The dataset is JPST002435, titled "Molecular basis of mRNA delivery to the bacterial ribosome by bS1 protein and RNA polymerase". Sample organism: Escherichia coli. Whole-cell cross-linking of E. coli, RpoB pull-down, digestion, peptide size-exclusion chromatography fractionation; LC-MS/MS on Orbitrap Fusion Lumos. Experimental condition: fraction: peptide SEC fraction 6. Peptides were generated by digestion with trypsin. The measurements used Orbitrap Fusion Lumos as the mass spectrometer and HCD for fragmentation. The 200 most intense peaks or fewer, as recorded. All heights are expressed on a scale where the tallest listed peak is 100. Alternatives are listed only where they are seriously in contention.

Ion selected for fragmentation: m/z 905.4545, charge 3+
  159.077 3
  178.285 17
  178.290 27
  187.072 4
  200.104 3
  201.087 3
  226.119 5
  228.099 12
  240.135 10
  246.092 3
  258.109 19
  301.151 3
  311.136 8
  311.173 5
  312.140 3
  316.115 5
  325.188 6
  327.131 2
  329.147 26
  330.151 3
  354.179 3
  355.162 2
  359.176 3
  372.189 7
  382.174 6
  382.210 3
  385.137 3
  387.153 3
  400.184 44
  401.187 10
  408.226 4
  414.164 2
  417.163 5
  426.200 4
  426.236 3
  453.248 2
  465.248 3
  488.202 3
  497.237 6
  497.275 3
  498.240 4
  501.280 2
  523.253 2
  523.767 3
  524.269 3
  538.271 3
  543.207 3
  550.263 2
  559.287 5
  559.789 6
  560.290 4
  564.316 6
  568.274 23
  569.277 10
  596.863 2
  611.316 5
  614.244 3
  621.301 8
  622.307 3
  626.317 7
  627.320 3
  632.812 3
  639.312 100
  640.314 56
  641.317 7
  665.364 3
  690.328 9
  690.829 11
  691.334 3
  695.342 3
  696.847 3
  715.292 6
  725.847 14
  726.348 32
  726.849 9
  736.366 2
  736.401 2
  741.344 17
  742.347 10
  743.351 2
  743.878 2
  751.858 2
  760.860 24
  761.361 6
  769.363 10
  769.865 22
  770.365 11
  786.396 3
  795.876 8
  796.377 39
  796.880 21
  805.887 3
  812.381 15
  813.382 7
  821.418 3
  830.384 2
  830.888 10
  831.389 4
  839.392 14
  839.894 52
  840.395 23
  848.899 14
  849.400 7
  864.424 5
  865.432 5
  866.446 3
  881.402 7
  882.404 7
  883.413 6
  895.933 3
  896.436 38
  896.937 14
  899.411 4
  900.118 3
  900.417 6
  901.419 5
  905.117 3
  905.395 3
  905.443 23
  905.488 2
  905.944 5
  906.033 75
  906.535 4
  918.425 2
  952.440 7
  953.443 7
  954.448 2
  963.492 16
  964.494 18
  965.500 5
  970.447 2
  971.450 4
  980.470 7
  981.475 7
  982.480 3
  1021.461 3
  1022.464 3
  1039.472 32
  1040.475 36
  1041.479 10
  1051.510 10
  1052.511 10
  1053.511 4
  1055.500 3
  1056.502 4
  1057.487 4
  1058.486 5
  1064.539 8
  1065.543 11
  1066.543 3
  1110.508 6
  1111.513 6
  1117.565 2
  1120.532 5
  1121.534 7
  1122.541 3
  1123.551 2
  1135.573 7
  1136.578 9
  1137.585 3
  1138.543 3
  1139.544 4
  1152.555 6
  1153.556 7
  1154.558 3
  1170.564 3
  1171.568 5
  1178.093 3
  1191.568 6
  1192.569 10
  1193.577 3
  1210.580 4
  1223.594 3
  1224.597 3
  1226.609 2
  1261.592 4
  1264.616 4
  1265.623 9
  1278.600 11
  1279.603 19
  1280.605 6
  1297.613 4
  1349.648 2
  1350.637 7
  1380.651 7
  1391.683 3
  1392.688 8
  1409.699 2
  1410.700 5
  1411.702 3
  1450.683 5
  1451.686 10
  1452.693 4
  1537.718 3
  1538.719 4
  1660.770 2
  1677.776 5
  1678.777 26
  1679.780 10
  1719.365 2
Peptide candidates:
#1 WVYKLQGSTNSQGEYSAALGAGIQW	uncertain
#2 VSPDDGGSC[Carbamidomethyl]YLWLNRGQPPAVNRR	outside chance
Another sequence also explains some of the peaks.
Observed mass: 2713.342 Da
Peak identities for the leading candidate: 523.767 b9-NH3²⁺, 524.269 b9-NH3²⁺ 13C, 632.812 b11²⁺, 696.847 b12²⁺, 905.443 p³⁺, 1136.578 y11, 1137.585 y11 13C, 1191.568 b23²⁺, 1264.616 b11, 1265.623 y12, 1392.688 b12, 1450.683 y14, 1537.718 y15, 1538.719 y15 13C